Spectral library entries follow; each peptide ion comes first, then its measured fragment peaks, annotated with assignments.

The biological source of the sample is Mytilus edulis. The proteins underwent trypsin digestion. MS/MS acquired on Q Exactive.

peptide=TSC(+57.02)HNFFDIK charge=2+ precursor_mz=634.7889
88.039	4	imm D
101.071	20	?
102.055	9	?
110.064	4	?
110.071	73	imm H
116.070	8	?
120.080	37	imm F
129.066	4	?
129.102	89	y1-18
130.086	62	y1-17
131.118	3	?
133.043	27	imm C(cam)
136.075	49	?
141.102	9	?
143.081	4	?
147.112	100	y1
159.091	10	?
161.092	16	a2
166.060	5	?
169.097	4	?
173.128	4	?
175.119	26	?
176.081	5	?
183.113	4	?
186.123	16	?
189.087	4	b2
199.107	10	?
199.180	4	?
201.122	15	?
204.133	8	?
211.107	4	?
214.118	5	?
215.138	4	?
219.078	3	?
221.102	13	?
227.102	12	?
228.134	14	?
234.122	4	?
235.145	3	?
237.123	88	?
242.149	9	?
242.186	3	y2-18
245.124	4	?
249.098	22	?
249.159	9	?
252.108	13	?
260.196	77	y2
262.119	7	?
262.149	4	?
263.138	5	?
265.117	48	?
267.108	15	?
288.202	11	?
289.095	3	?
298.096	11	?
305.182	8	?
375.224	13	y3
378.200	4	?
430.265	20	?
436.725	5	?
458.181	9	a4
486.174	12	b4
503.290	34	?
505.192	3	b8^2
524.206	4	?
532.239	3	y8-17^2
540.748	3	y8^2
555.200	4	?
600.219	18	b5
602.361	16	?
629.006	3	?
629.326	4	?
640.400	13	?
661.271	13	?
662.263	4	?
669.364	9	y5
719.293	4	a6
721.388	3	?
747.277	21	b6
762.389	48	?
764.387	4	?
775.410	17	?
783.406	19	y6
789.403	5	?
818.879	4	?
821.300	11	?
843.413	3	?
872.432	4	?
873.417	12	?
890.449	37	?
892.443	3	?
894.351	4	b7
908.318	4	?
920.454	14	y7
943.488	11	?
992.348	4	b8-17
1003.532	31	?
1009.378	34	b8
1042.560	11	?
1080.475	4	y8
Est. probability: 99%

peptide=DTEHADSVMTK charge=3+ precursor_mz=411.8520
86.097	100	?
88.039	27	a1
101.107	6	imm K
102.055	11	imm E
104.053	33	imm M
110.071	47	imm H
112.087	4	?
120.081	18	?
126.055	10	?
129.066	9	?
129.102	86	y1-18
130.086	33	y1-17
136.075	12	?
142.122	14	?
144.065	35	?
147.113	55	y1
157.097	6	?
158.091	8	?
159.113	6	?
160.079	8	?
166.061	3	?
171.076	3	?
175.119	24	?
186.123	5	?
187.107	6	?
187.144	29	?
189.086	22	a2
197.129	7	?
197.165	9	?
203.121	10	?
204.134	13	?
205.100	12	?
207.113	14	?
209.104	6	?
215.084	4	?
215.139	14	?
217.081	6	b2
221.103	9	?
224.175	3	?
230.149	11	y2-18
231.115	6	?
232.111	5	?
233.094	15	?
235.108	7	?
240.133	4	?
243.133	4	?
247.107	5	?
248.160	42	y2
249.098	18	?
258.143	5	?
267.108	10	?
291.166	18	?
305.158	5	?
322.187	26	?
324.130	5	internal-HAD
361.190	6	y3-18
378.141	4	?
378.197	39	?
379.200	43	y3
387.716	4	?
402.716	10	?
422.191	7	?
423.237	5	?
435.161	5	?
444.714	12	y8^2
451.230	9	?
460.260	3	y4-18
477.266	23	?
483.182	3	b4
487.255	5	?
487.760	6	?
492.217	4	?
500.231	6	y9-18^2
504.186	3	?
522.194	4	?
554.218	6	b5
561.296	5	?
562.263	6	?
565.303	9	y5
577.274	5	?
580.272	44	?
588.262	7	?
603.252	4	?
608.307	43	?
621.262	4	?
623.240	4	?
634.208	4	?
641.263	5	?
651.235	8	b6-18
669.247	6	b6
680.326	8	y6
691.344	5	?
693.355	61	?
703.338	5	?
706.321	9	?
709.353	42	?
719.331	3	?
738.266	7	b7-18
751.366	13	y7
756.277	6	b7
Est. probability: 99%

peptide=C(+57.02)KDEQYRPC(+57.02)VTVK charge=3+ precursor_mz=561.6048
129.102	56	y1-18
130.086	22	y1-17
133.043	8	a1
136.075	26	imm Y
147.112	25	y1
158.092	2	?
169.133	6	?
173.128	3	?
175.118	9	?
183.112	2	?
192.102	9	?
197.127	4	?
200.139	4	?
216.097	5	?
226.081	3	?
237.122	6	?
244.111	3	?
246.181	8	y2
247.108	7	?
258.089	5	?
265.117	5	?
271.121	8	b2-18
272.104	9	b2-17
276.154	2	?
289.132	7	b2
316.151	5	?
347.228	5	y3
357.159	2	internal-PC(+57.02)V
361.150	13	internal-C(+57.02)VT
377.204	2	?
379.160	9	?
385.133	6	?
403.843	4	?
404.158	6	b3
423.197	2	?
440.193	5	?
448.235	2	?
458.204	2	internal-PC(+57.02)VT
463.208	2	?
479.876	4	?
504.276	5	?
508.259	2	y12^3
534.247	7	?
549.258	2	?
552.246	2	?
555.602	4	parent-18^3
555.930	7	parent-17^3
570.250	8	?
573.747	2	?
575.323	7	?
575.798	4	y9^2
577.269	2	internal-EQYR
605.261	4	?
614.266	7	?
619.258	15	b9^2
630.293	2	?
631.297	100	?
640.324	6	y10^2
645.790	4	?
646.283	4	?
654.795	9	?
660.282	3	b10-17^2
668.789	6	b10^2
669.294	6	b10^2 M+1
672.328	2	?
689.353	20	?
692.301	5	?
697.307	4	?
697.839	30	y11^2
701.802	2	?
703.383	8	y6
705.317	5	?
710.311	11	b11-18^2
719.311	8	b11^2
744.380	11	?
759.358	2	?
760.353	4	?
761.883	4	y12^2
777.382	5	?
777.894	3	?
788.429	15	?
841.391	2	?
858.424	25	?
905.426	4	?
949.386	2	?
959.469	4	?
970.443	3	?
980.420	4	b7
984.545	24	?
1020.453	6	?
1034.476	2	?
1048.456	7	?
1105.503	6	?
1121.504	5	?
1131.495	11	?
1133.529	3	?
1149.495	13	?
1220.562	7	?
1221.583	4	?
1248.556	5	?
Est. probability: 99%

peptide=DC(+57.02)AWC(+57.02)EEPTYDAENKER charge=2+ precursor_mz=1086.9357
159.091	4	imm W
168.065	2	?
185.055	4	?
204.085	3	?
224.789	2	?
232.074	2	internal-C(+57.02)A
248.067	2	a2
256.092	26	?
275.342	2	?
276.064	11	b2
288.204	2	?
290.078	3	internal-C(+57.02)E
304.158	2	y2
329.180	3	?
347.100	25	b3
348.099	3	?
392.455	2	?
401.107	3	internal-C(+57.02)EE-18
419.120	4	internal-C(+57.02)EE
432.253	3	y3
521.454	2	?
533.179	10	b4
546.299	4	y4
727.824	3	?
746.375	18	y6
844.380	4	y7-17
861.396	12	y7
914.381	5	?
951.299	4	b7
951.624	3	?
1024.451	4	y8
1047.326	3	?
1054.471	4	?
1054.977	9	?
1070.483	3	?
1125.528	3	y9
1147.588	5	?
1148.609	5	?
1182.044	3	?
1205.554	5	y10-17
1222.565	100	y10
1316.217	3	?
1351.606	18	y11
1462.657	4	y12-18
1480.638	15	y12
1623.670	3	y13-17
1640.692	33	y13
1826.755	10	y14
1961.130	3	?
Est. probability: 99%

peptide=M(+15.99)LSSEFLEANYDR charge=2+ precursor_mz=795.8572
110.071	5	?
120.080	26	imm F
124.112	4	?
129.102	14	?
130.031	3	?
131.117	3	?
136.075	13	imm Y
141.102	8	?
145.097	18	?
147.112	5	?
169.133	37	?
173.091	28	?
173.128	38	internal-LS-28
175.118	37	y1
183.112	8	internal-LS-18
183.148	31	?
197.127	20	b2-64
201.122	20	internal-LS
211.143	12	?
223.107	11	?
233.130	83	a2
235.106	3	?
241.154	3	?
246.125	3	?
248.160	10	?
251.102	9	internal-YD-28
261.125	45	b2
261.153	4	?
270.142	16	internal-LSS-18
273.119	3	y2-17
274.121	5	?
274.185	3	?
279.098	3	internal-YD
284.160	4	b3-64
288.154	3	internal-LSS
290.144	4	y2
298.138	3	?
326.170	12	?
330.147	4	b3-18
348.157	13	b3
355.159	5	?
361.152	4	?
366.129	21	?
387.195	3	?
437.250	8	?
452.213	14	?
453.210	13	y3
455.213	4	?
463.270	8	?
465.199	3	?
548.234	8	?
550.221	4	y4-17
565.293	15	?
567.245	16	y4
607.352	21	?
638.285	40	y5
647.295	8	b6-64
652.821	36	?
678.377	12	?
698.295	4	?
709.874	3	?
710.362	4	?
736.392	12	?
767.326	41	y6
813.357	8	?
816.375	3	?
828.474	10	?
850.437	18	?
880.408	48	y7
908.519	3	?
925.532	81	?
962.462	3	?
979.483	22	?
1010.447	4	y8-17
1015.531	4	?
1024.610	4	?
1025.601	3	?
1027.479	65	y8
1094.509	49	?
1138.499	3	b10
1140.624	3	?
1156.523	29	y9
1178.498	16	?
1179.523	3	?
1207.588	24	?
1225.513	5	?
1243.553	54	y10
1287.636	4	?
1304.643	82	?
1304.957	3	?
1312.579	9	y11-18
1313.573	10	y11-18 M+1
1330.584	100	y11
1331.897	3	?
1389.723	4	?
1390.726	5	?
1443.660	14	y12
1453.651	8	?
1454.683	3	?
1621.760	3	?
Est. probability: 99%

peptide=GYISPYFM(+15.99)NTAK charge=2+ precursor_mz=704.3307
101.071	4	?
102.055	10	?
104.053	9	imm M
110.071	44	?
120.081	54	imm F
129.102	37	y1-18
130.086	15	y1-17
136.076	100	imm Y
136.086	7	?
147.113	20	y1
157.097	16	?
157.133	5	?
159.076	12	?
166.061	11	?
167.081	4	?
171.112	4	?
172.115	18	?
173.129	14	?
175.119	20	?
180.101	8	?
181.109	15	?
183.149	23	?
185.092	11	?
185.128	4	?
187.070	7	?
192.076	15	?
193.097	100	a2
199.180	13	?
201.123	43	y2-17
209.103	36	?
211.143	19	?
212.102	8	?
216.097	8	?
217.136	47	?
218.149	4	y2
221.091	70	b2
226.119	4	?
230.076	5	?
230.113	12	?
233.128	28	?
233.164	13	?
245.131	20	?
249.158	4	?
261.124	22	?
261.157	21	?
262.086	4	?
266.123	4	?
289.154	9	?
319.198	4	y3
332.197	7	?
334.176	23	b3
348.154	6	internal-SPY
408.188	8	internal-PYF
414.270	11	?
421.206	17	b4
433.242	19	y4
462.234	5	y8-64^2
491.226	4	?
494.233	42	y8^2
516.278	18	y5-64
537.750	10	y9^2
570.249	15	?
580.276	20	y5
617.320	4	?
628.820	7	?
644.301	4	?
663.347	32	y6-64
664.342	8	?
668.322	5	?
686.320	14	?
718.371	14	?
727.336	40	y6
730.345	4	?
735.373	10	?
744.340	4	?
758.374	8	?
759.347	4	?
826.408	22	y7-64
827.388	4	?
833.348	4	?
842.899	9	?
874.405	4	?
882.410	12	?
890.408	31	y7
890.926	45	?
891.425	66	?
898.395	7	?
906.434	8	?
921.466	12	?
922.929	14	?
923.457	80	y8-64
947.463	8	?
962.389	8	?
980.442	4	?
987.456	65	y8
1010.493	45	y9-64
1074.491	38	y9
1084.540	9	?
1141.549	9	?
1198.582	42	?
Est. probability: 99%